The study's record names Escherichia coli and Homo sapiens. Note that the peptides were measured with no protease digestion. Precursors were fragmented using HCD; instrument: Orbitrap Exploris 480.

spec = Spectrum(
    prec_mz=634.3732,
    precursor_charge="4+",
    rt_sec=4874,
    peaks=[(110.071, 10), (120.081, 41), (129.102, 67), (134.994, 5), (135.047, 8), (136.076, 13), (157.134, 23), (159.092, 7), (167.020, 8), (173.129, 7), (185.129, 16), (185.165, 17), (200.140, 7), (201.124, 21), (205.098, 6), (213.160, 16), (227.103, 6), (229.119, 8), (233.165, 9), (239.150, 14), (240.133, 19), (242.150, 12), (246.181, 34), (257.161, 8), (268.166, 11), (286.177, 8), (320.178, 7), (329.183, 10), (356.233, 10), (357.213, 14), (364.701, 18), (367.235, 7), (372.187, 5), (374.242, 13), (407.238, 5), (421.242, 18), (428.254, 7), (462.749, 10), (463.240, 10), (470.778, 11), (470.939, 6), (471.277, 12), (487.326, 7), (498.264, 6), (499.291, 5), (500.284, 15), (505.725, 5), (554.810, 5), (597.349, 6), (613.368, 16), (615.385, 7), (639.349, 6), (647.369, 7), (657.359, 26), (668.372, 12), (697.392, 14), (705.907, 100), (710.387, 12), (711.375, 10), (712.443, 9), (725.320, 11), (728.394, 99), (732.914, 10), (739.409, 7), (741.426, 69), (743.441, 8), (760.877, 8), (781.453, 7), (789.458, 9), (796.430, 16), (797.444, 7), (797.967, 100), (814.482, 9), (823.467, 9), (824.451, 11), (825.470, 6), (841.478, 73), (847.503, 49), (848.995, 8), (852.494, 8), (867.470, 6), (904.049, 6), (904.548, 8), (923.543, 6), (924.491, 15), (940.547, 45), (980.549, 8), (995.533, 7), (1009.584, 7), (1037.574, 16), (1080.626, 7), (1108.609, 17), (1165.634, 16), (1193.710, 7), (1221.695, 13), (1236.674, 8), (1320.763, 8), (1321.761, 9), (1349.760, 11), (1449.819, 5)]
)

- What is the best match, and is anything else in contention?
  DLKATQALVLAPTRELAQQIQKV, probability 99%

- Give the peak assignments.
  157.134 int(AL-CO)
185.129 int(AL)
185.165 int(LV-CO)
200.140 int(KA)
201.124 a(2)
213.160 int(LV)
229.119 b(2)
242.150 int(QI)
246.181 y(2)
257.161 int(QK)
320.178 b(6)-H2O 2+
329.183 b(6) 2+
357.213 b(3)
364.701 b(7) 2+
372.187 int(ATQA)
374.242 y(3)
421.242 b(8) 2+
428.254 b(4)
470.778 b(9) 2+
470.939 y(12) 3+
471.277 b(9) 2+ 13C
487.326 y(4)
498.264 int(QQIQ)
500.284 int(TREL)
615.385 y(5)
639.349 b(6)-H2O
657.359 b(6)
668.372 int(PTRELA)
697.392 y(12)-NH3 2+
705.907 y(12) 2+
710.387 b(7)-H2O
711.375 b(7)-NH3
728.394 b(7)
732.914 y(13)-NH3 2+
741.426 y(13) 2+
743.441 y(6)
789.458 y(14)-NH3 2+
797.444 y(7)-NH3
797.967 y(14) 2+
814.482 y(7)
823.467 b(8)-H2O
824.451 b(8)-NH3
841.478 b(8)
847.503 y(15) 2+
852.494 b(16)-NH3 2+
904.049 y(16) 2+
904.548 y(16) 2+ 13C
940.547 b(9)
1080.626 y(20)-H2O 2+

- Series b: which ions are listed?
  b2, b3, b4, b6, b7, b8 and b9.

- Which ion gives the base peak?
  The peak at m/z 797.967 belongs to y(14) 2+, i.e. the last 14 residues (LAPTRELAQQIQKV), charge 2+.

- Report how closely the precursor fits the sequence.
  Calc. m/z 634.3721, error +1.8 ppm.